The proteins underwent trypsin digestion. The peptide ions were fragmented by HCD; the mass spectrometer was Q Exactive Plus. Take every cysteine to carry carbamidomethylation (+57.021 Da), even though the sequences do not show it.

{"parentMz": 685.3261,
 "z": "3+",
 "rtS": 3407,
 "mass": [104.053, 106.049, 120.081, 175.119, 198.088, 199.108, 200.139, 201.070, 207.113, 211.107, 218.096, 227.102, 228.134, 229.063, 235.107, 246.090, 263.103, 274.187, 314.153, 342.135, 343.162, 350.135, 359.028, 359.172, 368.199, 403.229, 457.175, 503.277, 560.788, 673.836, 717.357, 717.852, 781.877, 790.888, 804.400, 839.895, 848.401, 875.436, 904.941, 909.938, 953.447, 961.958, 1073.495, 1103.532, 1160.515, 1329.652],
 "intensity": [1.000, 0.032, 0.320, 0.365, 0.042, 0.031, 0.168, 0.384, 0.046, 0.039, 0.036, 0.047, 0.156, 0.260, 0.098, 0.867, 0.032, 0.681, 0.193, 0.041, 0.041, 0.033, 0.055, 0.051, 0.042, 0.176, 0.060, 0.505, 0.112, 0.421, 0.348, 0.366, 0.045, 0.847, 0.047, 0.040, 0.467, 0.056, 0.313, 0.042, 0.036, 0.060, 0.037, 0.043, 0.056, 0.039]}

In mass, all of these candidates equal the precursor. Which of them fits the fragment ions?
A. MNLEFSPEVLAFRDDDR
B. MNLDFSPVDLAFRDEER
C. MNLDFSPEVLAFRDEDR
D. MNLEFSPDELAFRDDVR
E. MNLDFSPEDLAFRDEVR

It's E: MNLDFSPEDLAFRDEVR.

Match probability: 99%
Annotation:
- imm M, 104.053
- b2, 246.090
- y13²⁺, 790.888
- y2, 274.187
- y8²⁺, 503.277
- y14²⁺, 848.401
- y11²⁺, 673.836
- y12²⁺ iso1, 717.852
- y1, 175.119
- y12²⁺, 717.357
- imm F, 120.081
- y15²⁺, 904.941
- b2-NH3, 229.063
- y3, 403.229
- internal NL-CO, 200.139
- internal NL, 228.134
- y9²⁺, 560.788
- internal FS, 235.107
- b4-NH3, 457.175
- y16²⁺, 961.958
- y7-NH3, 875.436
- b3, 359.172
- y6-NH3, 804.400
- internal PE, 227.102
- internal FS-CO, 207.113
- y13-H2O²⁺, 781.877
- y9-NH3, 1103.532
- internal NLD, 343.162
- y14-NH3²⁺, 839.895
- y11-NH3, 1329.652
- y16-NH3²⁺, 953.447
- a2, 218.096
- internal DFS, 350.135
- internal DF, 263.103
- internal PE-CO, 199.108